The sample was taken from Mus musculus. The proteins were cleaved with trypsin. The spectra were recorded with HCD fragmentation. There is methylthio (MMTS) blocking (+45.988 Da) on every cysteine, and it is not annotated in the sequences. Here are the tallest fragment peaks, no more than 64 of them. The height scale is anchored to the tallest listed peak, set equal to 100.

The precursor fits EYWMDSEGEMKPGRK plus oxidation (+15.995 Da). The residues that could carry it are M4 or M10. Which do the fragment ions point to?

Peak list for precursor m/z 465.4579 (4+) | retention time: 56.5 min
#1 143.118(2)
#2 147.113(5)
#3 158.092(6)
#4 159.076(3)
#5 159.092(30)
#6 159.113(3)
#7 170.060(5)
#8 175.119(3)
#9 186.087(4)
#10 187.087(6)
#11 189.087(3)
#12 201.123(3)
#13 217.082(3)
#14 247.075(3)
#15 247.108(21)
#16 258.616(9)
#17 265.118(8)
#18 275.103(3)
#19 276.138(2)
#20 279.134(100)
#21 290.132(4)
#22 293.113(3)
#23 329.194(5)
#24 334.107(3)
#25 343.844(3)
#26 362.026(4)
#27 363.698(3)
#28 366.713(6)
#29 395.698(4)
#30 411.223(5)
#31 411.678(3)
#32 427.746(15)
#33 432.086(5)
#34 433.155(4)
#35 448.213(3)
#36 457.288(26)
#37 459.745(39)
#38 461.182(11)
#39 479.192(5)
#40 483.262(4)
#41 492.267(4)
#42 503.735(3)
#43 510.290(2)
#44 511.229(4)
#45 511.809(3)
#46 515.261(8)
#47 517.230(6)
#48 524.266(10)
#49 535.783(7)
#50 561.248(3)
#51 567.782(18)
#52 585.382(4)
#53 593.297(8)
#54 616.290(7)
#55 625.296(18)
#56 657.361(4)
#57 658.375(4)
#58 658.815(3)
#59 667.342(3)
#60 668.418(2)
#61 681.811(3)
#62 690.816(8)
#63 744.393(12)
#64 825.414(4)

Compatible with y8++ at 459.745, y10++ at 567.782 and y11++ at 625.296: M10. Not compatible: M4. Localized to M10: EYWMDSEGEM[Oxidation]KPGRK.

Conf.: firm, 99%
Ion assignments: 147.113: y1; 159.092: imm. W; 189.087: internal-SE-CO; 217.082: internal-SE; 247.075: internal-MD; 265.118: a2; 275.103: b2-H2O; 276.138: internal-M[Oxidation]K; 293.113: b2; 334.107: internal-MDS; 366.713: y6++; 427.746: y8-CH4SO++; 433.155: internal-WMD; 457.288: y4; 459.745: y8++; 461.182: b3-H2O; 479.192: b3; 492.267: y9-CH4SO++; 515.261: y9-H2O++; 524.266: y9++; 535.783: y10-CH4SO++; 567.782: y10++; 585.382: y5; 593.297: y11-CH4SO++; 616.290: y11-H2O++; 625.296: y11++; 658.815: y12-CH4SO++; 668.418: y6-CH4SO; 681.811: y12-H2O++; 690.816: y12++